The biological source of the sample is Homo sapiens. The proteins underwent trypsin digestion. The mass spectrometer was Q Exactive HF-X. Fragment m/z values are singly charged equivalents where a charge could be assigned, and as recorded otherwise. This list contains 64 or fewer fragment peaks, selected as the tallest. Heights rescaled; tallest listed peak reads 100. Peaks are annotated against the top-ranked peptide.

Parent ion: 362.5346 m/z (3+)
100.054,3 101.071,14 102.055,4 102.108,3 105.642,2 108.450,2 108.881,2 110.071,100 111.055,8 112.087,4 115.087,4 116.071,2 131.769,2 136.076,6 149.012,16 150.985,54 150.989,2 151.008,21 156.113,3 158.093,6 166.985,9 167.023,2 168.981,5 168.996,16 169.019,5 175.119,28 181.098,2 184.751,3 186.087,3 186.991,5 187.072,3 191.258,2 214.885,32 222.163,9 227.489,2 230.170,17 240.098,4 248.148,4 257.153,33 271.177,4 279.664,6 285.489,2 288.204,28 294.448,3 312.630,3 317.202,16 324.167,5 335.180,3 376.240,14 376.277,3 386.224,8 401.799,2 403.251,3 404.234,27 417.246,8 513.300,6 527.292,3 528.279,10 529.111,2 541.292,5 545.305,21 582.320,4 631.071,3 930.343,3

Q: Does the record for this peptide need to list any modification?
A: The answer is yes: a TMT 6/10/11-plex tag on the N-terminus.

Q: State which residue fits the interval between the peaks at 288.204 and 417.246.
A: Subtraction gives 129.042, which matches the residue mass of glutamate (E) (129.043).

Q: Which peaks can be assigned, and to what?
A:
101.071  imm. Q
102.055  imm. E
110.071  imm. H
112.087  imm. R-NH3
158.093  y1-NH3
175.119  y1
230.170  cleaved tag
271.177  y2-NH3
288.204  y2
317.202  b1
335.180  b4²⁺
376.240  a2
386.224  b2-H2O
404.234  b2
417.246  y3
513.300  a3
527.292  y4-H2O
528.279  y4-NH3
541.292  b3
545.305  y4

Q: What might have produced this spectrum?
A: (+229.16)-SSHQELR
Match confidence: 99%

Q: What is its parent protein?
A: Rho guanine nucleotide exchange factor 17 (ARHGEF17, Q96PE2), residues 929 to 935.

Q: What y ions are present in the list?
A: y1, y2, y3 and y4.

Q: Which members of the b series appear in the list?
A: b1, b2, b3 and b4.

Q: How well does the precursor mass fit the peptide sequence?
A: The theoretical m/z is 362.5349, which gives an error of -0.8 ppm.